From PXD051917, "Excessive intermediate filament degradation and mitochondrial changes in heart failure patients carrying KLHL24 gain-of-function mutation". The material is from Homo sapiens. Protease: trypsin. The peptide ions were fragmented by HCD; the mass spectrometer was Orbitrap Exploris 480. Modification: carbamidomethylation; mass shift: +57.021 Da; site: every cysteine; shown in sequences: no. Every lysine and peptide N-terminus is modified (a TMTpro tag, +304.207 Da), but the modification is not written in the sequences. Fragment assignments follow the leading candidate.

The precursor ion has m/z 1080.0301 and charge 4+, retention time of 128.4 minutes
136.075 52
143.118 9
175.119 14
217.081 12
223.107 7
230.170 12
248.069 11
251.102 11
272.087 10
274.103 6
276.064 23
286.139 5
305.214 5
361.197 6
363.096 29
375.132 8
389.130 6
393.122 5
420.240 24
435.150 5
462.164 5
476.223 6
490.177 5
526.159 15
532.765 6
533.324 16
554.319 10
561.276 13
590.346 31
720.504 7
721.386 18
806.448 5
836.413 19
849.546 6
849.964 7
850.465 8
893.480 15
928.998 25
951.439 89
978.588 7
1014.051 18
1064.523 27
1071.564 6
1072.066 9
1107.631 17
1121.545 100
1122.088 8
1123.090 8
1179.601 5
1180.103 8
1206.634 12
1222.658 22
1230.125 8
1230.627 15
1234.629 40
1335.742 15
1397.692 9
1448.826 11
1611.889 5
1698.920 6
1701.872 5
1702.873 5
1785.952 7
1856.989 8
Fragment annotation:
y1 +R 175.119
y3 +LK 720.504
y4 +E 849.546
y5 +E 978.588
y6 +E 1107.631
y6++ 554.319
y7 +D 1222.658
y8 +I 1335.742
y9 +L 1448.826
y10 +Y 1611.889
y10++ 806.448
y11 +S 1698.920
y11++ 849.964
y12 +S 1785.952
y12++ 893.480
y13 +A 1856.989
y13++ 928.998
y15++ +GI 1014.051
y16++ +D 1071.564
y17++ +T 1122.088
y18++ +D 1179.601
y19++ +T 1230.125
b1 +D 420.240
b2 +L 533.324
b3 +G 590.346
b4 +M 721.386
b5 +D 836.413
b6 +D 951.439
b7 +L 1064.523
b8 +G 1121.545
b9 +I 1234.629
b10 +Y 1397.692
a9 1206.634
TD internal 217.081
YS-CO internal 223.107
SC internal 248.069
YS internal 251.102
TDG internal 274.103
CD internal 276.064
DLG internal 286.139
SCD internal 363.096
CDV internal 375.132
DTDG internal 389.130
SCDV internal 462.164
YSCD internal 526.159
immonium Y 136.075
cleaved tag 305.214
y11++ M+1 850.465
y16++ M+1 1072.066
y18++ M+1 1180.103
y19++ M+1 1230.627
Ranked matches:
1) DLGMDDLGIYSCDVTDTDGIASSYLIDEEELKR (confidence 99%)
Calculated mass: 4316.0849 Da
Precursor error: +1.5 ppm
Intensity explained: 90%
Protein: Myomesin-1 (MYOM1, P52179)
Precursor neutral mass: 4316.091 Da